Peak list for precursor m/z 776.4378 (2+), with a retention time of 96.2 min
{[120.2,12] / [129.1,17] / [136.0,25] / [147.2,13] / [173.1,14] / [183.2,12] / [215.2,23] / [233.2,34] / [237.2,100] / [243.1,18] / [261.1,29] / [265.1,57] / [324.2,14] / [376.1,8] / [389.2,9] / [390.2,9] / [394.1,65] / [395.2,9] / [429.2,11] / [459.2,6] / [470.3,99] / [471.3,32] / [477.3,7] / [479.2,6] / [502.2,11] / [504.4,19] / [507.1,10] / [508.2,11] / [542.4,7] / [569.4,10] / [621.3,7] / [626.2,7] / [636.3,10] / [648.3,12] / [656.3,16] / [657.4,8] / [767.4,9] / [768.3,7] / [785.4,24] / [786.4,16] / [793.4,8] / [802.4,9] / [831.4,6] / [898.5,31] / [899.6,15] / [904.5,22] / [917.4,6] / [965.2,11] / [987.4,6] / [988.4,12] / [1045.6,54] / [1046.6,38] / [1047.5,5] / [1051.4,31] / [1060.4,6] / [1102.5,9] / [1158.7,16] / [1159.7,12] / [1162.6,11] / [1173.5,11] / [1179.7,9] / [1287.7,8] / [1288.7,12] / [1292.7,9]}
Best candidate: TYEIFIESVPILK
Est. probability: 99%
Runners-up: none
Modifications: none
Error: +0.9 ppm
Bonds covered: 11 of 12
Protein's organism: Xenopus laevis
Neutral mass: 1550.861 Da
Identified fragments: immonium F at 120.2, y1-H2O at 129.1, immonium Y at 136.0, y1 at 147.2, a2 at 237.2, y2-NH3 at 243.1, b2 at 265.1, b3-H2O at 376.1, b3 at 394.1, b3 iso1 at 395.2, y4 at 470.3, y4 iso1 at 471.3, a4 at 479.2, b4 at 507.1, y5 at 569.4, a5 at 626.2, b5-H2O at 636.3, y6 at 656.3, y6 iso1 at 657.4, y7 at 785.4, y7 iso1 at 786.4, y8 at 898.5, y8 iso1 at 899.6, y9 at 1045.6, y9 iso1 at 1046.6, y10 at 1158.7, y10 iso1 at 1159.7, b10 at 1179.7, y11 at 1287.7, b11 at 1292.7

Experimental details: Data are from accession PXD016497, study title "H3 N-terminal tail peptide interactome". Sample source (organism): Xenopus laevis. Conditions of this sample: material: egg extract; extract: biotinylated H3.3 N-terminal tail peptide pull-down, streptavidin beads. The proteins had been digested by trypsin. Spectra were acquired by HCD fragmentation; the instrument was Orbitrap Fusion. Fragment m/z values are accurate only to about 0.5.